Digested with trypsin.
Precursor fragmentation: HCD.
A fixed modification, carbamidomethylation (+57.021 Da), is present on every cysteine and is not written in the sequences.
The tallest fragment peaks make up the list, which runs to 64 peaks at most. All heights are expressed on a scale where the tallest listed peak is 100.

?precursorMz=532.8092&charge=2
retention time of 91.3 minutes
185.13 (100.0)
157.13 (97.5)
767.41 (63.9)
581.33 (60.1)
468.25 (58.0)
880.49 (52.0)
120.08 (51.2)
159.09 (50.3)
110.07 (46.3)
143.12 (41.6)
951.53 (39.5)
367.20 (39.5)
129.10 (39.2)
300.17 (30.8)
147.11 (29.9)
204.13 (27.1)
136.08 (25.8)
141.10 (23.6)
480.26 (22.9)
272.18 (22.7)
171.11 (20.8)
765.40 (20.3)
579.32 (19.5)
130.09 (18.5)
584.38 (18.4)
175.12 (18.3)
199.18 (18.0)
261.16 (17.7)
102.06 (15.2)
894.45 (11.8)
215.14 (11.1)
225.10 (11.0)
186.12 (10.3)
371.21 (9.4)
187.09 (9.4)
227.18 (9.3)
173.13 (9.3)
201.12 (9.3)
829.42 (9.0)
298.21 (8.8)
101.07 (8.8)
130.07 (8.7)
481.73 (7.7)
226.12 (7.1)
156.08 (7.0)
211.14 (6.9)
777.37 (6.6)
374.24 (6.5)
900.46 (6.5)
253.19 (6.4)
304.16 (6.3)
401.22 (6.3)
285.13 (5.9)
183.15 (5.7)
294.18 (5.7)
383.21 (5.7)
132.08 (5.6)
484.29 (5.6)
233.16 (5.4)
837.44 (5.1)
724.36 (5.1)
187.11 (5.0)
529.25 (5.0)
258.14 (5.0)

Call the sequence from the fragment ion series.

Charge 2+ and m/z 532.8092 put the neutral mass of the precursor at 1063.604 Da.

For the y series, read from the C-terminus and start from water plus a proton (19.018):
y1 147.11: +128.09 = K
y2 204.13: +57.02 = G
y3 367.20: +163.07 = Y
y4 468.25: +101.05 = T
y5 581.33: +113.08 = L/I
y6 767.41: +186.08 = W
y7 880.49: +113.08 = L/I
y8 951.53: +71.04 = A
From: last y ion; to: whole peptide (MH+); difference: 113.08 = L/I

b ladder, starting at 1.007 for a proton, read from the N-terminus:
b2 185.13: +184.12 = a gap consistent with A + L/I
b3 298.21: +113.08 = L/I
b4 484.29: +186.08 = W

Match = IALWITYGK, mass (calc.) = 1063.607 Da. The masses do not tell L from I, so that choice is not read from the ladders.

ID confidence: 0.99
Fragment annotation: 129.10 y1-H2O, 130.09 y1-NH3, 136.08 Y immonium, 147.11 y1, 157.13 a2, 159.09 W immonium, 185.13 b2, 186.12 y2-H2O, 187.11 y2-NH3, 204.13 y2, 215.14 IT internal, 272.18 LW-CO internal, 298.21 b3, 300.17 LW internal, 367.20 y3, 371.21 ALW internal, 383.21 WIT-H2O internal, 401.22 WIT internal, 468.25 y4, 484.29 b4, 581.33 y5, 767.41 y6, 880.49 y7, 951.53 y8